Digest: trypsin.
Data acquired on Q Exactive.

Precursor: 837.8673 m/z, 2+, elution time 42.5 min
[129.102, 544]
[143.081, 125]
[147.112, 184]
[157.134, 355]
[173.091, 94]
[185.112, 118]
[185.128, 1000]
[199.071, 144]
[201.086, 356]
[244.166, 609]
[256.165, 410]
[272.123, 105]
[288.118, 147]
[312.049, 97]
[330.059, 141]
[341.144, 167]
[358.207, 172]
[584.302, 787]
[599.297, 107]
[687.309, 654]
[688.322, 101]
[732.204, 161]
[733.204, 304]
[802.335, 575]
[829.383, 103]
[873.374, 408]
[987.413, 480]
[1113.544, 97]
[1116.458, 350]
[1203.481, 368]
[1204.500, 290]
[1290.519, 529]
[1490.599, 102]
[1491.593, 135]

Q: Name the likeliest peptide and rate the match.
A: IAAESSENADCPENPK
Confidence: near certain
Alternatives: nothing close

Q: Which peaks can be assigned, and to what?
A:
y1	147.112
y2	244.166
y3	358.207
y5	584.302
y6	687.309
y7	802.335
y8	873.374
y9	987.413
y10	1116.458
y11	1203.481
y12	1290.519
y14	1490.599
b2	185.128
b3	256.165
y1-H2O	129.102
a2	157.134
AA internal	143.081
AE-CO internal	173.091
AE internal	201.086
AAE internal	272.123
AES internal	288.118
PEN internal	341.144
y14 M+1	1491.593

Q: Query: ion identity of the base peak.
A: m/z 185.128, ion b2, the first 2 residues (IA), charge 1+.

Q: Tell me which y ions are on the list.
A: y1, y2, y3, y5, y6, y7, y8, y9, y10, y11, y12 and y14.

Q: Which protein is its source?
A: LRR binding FLII interacting protein 1 (LRRFIP1, A0A5F8A9S6, Macaca mulatta), residues 634 to 649; it is shared, with other genes numbering 1.